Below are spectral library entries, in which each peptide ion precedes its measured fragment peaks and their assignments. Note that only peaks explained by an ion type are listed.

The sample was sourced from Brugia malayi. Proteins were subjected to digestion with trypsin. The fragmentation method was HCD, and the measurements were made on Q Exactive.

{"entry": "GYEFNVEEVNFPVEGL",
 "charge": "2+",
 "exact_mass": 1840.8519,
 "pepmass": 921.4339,
 "x": [102.055, 120.081, 132.102, 136.075, 171.113, 189.123, 193.097, 221.092, 300.154, 318.164, 326.170, 350.133, 383.191, 514.286, 661.355, 693.284, 710.310, 1067.460],
 "intensity": [19, 100, 28, 71, 12, 16, 47, 25, 22, 9, 30, 15, 10, 70, 20, 10, 14, 9],
 "ann": ["imm. E", "imm. F", "y1", "imm. Y", "y2-H2O", "y2", "a2", "b2", "y3-H2O", "y3", "internal PVE", "b3", "internal PVEG", "y5", "y6", "b6-NH3", "b6", "b9"]}
P(correct): 99%

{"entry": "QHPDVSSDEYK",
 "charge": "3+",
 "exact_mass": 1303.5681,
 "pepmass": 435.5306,
 "x": [102.055, 110.071, 129.102, 130.086, 136.075, 147.076, 147.112, 157.060, 175.071, 185.092, 187.107, 203.066, 213.086, 235.117, 239.606, 245.076, 248.114, 249.097, 266.124, 310.175, 312.154, 332.108, 346.150, 364.659, 421.208, 439.218, 460.193, 461.175, 478.203, 554.245, 560.243, 577.272, 641.276, 728.303],
 "intensity": [5, 51, 100, 32, 30, 3, 40, 13, 15, 15, 22, 16, 36, 3, 5, 18, 43, 81, 17, 29, 4, 13, 5, 4, 14, 7, 21, 33, 14, 19, 4, 16, 29, 22],
 "ann": ["imm. E", "imm. H", "y1-H2O", "y1-NH3", "imm. Y", "y2-NH3^2", "y1", "internal SS-H2O", "internal SS", "internal PD-CO", "internal VS", "internal SD", "internal PD", "internal HP", "b4^2", "internal DE", "b2-H2O", "b2-NH3", "b2", "y2", "internal PDV", "internal SDE", "b3-NH3", "y6^2", "y3-H2O", "y3", "b4-H2O", "b4-NH3", "b4", "y4", "b5-NH3", "b5", "y5", "y6"]}
P(correct): 99%